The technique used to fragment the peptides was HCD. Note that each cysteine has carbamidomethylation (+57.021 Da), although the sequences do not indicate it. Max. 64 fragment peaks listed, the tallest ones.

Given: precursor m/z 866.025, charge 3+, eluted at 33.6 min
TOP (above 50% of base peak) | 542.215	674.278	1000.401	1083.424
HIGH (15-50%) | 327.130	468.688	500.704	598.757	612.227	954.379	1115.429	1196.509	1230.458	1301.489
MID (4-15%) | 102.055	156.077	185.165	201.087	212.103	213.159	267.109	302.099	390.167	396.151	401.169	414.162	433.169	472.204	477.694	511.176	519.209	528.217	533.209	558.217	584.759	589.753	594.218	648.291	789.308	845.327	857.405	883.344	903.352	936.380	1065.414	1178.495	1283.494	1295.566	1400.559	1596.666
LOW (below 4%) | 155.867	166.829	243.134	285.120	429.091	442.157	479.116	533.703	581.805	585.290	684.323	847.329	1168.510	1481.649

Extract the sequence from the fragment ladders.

The neutral mass is 2595.053 Da for the 3+ precursor at m/z 866.025.

y series, reading in from the C-terminus, initial value water plus a proton (19.018):
y1 156.077: +137.059 = H
y2 285.120: +129.043 = E
y3 414.162: +129.042 = E
y5 674.278: +260.116 = a gap consistent with L/I + M(+15.99), or P + Y
y6 789.308: +115.030 = D
y7 903.352: +114.044 = N
y8 1000.401: +97.049 = P
y9 1115.429: +115.028 = D
y10 1230.458: +115.029 = D
y11 1301.489: +71.031 = A
y12 1400.559: +99.070 = V
Step from the final y ion to the whole peptide (MH+): 1195.50 = residues not identified by this step

In the b series, reading runs from the N-terminus and begins at a proton (1.007):
b? 511.176: +510.169 = residues not identified by this step
b? 612.227: +101.051 = T
b? 883.344: +271.117 = a gap consistent with D + R
b? 954.379: +71.035 = A
b? 1083.424: +129.045 = E
b? 1196.509: +113.085 = L/I
b? 1295.566: +99.057 = V
b? 1481.649: +186.083 = a gap consistent with W, or A + D, or E + G, or S + V
b? 1596.666: +115.017 = D

Together the steps give <gap 510.169>T<gap 271.117>AELVADDPND<gap 260.116>EEH, with each open stretch written as its mass. Each L may be isoleucine.

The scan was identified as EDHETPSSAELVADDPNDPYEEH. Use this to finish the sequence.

510.169 = EDHE (calculated 510.171)
271.117 = PSS (calculated 271.117)
260.116 = PY (calculated 260.116)
The peptide's calculated mass is 2595.052 Da.

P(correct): 0.99
Explained peaks:
- y1, 156.077
- y2, 285.120
- y3, 414.162
- y5, 674.278
- y6, 789.308
- y7, 903.352
- y8, 1000.401
- y8^2, 500.704
- y9, 1115.429
- y9^2, 558.217
- y10, 1230.458
- y11, 1301.489
- y12, 1400.559
- b4, 511.176
- b5, 612.227
- b8, 883.344
- b9, 954.379
- b9^2, 477.694
- b10, 1083.424
- b10^2, 542.215
- b11, 1196.509
- b11^2, 598.757
- b12, 1295.566
- b12^2, 648.291
- b14, 1481.649
- b15, 1596.666
- y2-18, 267.109
- y3-18, 396.151
- b5-18, 594.218
- b8-18^2, 433.169
- b9-18^2, 468.688
- b10-18, 1065.414
- b10-18^2, 533.209
- b11-18, 1178.495
- b11-18^2, 589.753
- a1, 102.055
- a11, 1168.510
- internal-LV-28, 185.165
- internal-AE, 201.087
- internal-PN, 212.103
- internal-LV, 213.159
- internal-EL, 243.134
- internal-ADD, 302.099
- internal-DPN, 327.130
- internal-PYE, 390.167
- internal-VADD, 401.169
- internal-DDPN, 442.157
- internal-PSSAE, 472.204
- internal-PYEE, 519.209
- internal-PSSAEL, 585.290